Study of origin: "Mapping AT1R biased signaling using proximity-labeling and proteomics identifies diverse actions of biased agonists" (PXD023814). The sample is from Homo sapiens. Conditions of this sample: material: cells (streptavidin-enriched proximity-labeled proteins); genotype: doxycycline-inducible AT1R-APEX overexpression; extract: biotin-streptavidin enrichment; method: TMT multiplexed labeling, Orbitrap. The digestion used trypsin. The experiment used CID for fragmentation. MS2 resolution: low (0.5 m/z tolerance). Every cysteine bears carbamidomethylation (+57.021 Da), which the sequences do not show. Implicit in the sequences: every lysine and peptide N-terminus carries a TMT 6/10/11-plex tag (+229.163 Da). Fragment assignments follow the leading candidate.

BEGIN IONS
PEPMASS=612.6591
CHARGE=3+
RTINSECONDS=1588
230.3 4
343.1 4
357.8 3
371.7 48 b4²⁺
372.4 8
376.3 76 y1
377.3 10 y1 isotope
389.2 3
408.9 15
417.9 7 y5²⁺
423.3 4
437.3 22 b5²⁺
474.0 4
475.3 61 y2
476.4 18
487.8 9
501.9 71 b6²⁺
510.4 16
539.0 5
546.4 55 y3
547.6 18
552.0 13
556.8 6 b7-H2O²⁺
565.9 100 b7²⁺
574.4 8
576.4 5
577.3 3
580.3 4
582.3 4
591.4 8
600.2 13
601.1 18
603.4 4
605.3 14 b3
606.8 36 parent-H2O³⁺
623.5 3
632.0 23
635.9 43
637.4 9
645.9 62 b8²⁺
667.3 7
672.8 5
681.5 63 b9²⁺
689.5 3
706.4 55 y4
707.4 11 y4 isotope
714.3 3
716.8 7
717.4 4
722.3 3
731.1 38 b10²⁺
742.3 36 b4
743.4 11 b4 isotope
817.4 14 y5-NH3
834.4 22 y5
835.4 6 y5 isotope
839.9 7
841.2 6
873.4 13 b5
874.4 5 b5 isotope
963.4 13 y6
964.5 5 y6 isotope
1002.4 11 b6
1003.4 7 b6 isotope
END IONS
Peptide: VFEHMEQCAVK [0.99]
PTMs: only the fixed ones
Chemical formula: C75[13C]8H132N18[15N]2O22S2
Explained intensity: 74%
Bonds covered: 8 of 10
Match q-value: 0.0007
Protein match: Acetyl-CoA carboxylase 1 (ACACA, Q13085)
Residues: 400-410
Termini: one end was not made by the enzyme
Residues the ladder does not order: V1-E3